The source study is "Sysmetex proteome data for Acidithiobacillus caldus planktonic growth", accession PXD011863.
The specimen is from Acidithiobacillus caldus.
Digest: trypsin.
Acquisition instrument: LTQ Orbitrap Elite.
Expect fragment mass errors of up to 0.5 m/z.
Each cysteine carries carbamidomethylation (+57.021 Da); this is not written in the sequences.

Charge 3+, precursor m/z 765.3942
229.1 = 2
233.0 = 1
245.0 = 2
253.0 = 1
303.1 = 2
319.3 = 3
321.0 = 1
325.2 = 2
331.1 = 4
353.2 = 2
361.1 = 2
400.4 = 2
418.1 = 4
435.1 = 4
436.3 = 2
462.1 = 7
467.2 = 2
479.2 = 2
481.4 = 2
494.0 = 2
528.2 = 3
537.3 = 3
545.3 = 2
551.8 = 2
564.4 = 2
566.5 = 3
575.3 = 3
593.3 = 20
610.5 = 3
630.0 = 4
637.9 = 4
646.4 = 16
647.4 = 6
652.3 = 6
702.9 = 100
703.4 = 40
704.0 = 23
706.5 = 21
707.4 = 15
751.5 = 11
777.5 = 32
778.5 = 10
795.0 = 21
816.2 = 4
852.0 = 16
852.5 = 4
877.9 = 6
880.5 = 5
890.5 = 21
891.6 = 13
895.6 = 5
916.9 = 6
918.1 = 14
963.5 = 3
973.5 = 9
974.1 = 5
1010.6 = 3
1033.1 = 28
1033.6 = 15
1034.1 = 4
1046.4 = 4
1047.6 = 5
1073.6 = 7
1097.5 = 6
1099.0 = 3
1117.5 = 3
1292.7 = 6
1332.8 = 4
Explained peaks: 702.9 [b12^2]; 777.5 [y7]; 795.0 [b14^2]; 706.5 [y6]; 890.5 [y8]; 593.3 [y5]; 646.4 [b11^2 or b6-18]; 891.6 [y8 13C]; 778.5 [y7 13C]; 973.5 [y17^2]; 916.9 [b16^2]; 880.5 [y15^2]; 816.2 [y14^2]; 418.1 [b4-18]; 331.1 [b3-18]; 1117.5 [y10]; 575.3 [y5-18]
Best hit: (carb)-ASFSVEDLRENLLALMDSLK
Certainty: 75%
Lower-ranked matches: something else 25%